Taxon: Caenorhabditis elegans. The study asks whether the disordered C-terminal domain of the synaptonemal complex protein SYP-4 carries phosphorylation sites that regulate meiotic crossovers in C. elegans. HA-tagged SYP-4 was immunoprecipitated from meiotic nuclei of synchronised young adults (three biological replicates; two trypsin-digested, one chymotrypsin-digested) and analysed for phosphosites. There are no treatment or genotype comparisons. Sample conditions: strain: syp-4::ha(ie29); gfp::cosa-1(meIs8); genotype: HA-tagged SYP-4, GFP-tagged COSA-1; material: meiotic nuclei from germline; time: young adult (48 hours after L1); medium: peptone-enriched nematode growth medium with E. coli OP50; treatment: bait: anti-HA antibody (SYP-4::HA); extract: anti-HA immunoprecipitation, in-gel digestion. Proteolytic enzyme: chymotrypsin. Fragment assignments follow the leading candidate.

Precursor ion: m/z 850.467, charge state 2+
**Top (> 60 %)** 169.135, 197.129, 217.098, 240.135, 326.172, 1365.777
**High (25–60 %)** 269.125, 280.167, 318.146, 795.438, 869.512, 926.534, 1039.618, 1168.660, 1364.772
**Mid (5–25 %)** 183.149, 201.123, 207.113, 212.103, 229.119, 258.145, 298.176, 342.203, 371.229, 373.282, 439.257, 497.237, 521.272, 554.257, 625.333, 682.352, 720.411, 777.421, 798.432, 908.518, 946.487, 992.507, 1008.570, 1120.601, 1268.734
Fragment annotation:
int. PVE 326.172
b2-H2O 217.098
y9 926.534
y11 1168.660
b3-H2O 318.146
int. TPV-H2O 280.167
y13 1364.772
y8 869.512
y10 1039.618
int. GPN 269.125
y9-H2O 908.518
int. PNGVEK 625.333
a2 207.113
y3 373.282
int. TPV 298.176
int. VEL 342.203
int. PNGVE 497.237
int. PVEL 439.257
int. EKI 371.229
Peptide: FSTPVELGPNGVEKIL (fairly high, 90%)
PTMs: none; Molecular formula: C78H126N18O24; Theoretical neutral mass: 1698.9192 Da; Intensity explained: 48%; Backbone bonds with an ion: 6 of 15; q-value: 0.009; Observed mass: 1698.919 Da; Residues whose order the peaks leave open: F1-T3, P4-V5, P9-E13, K14-L16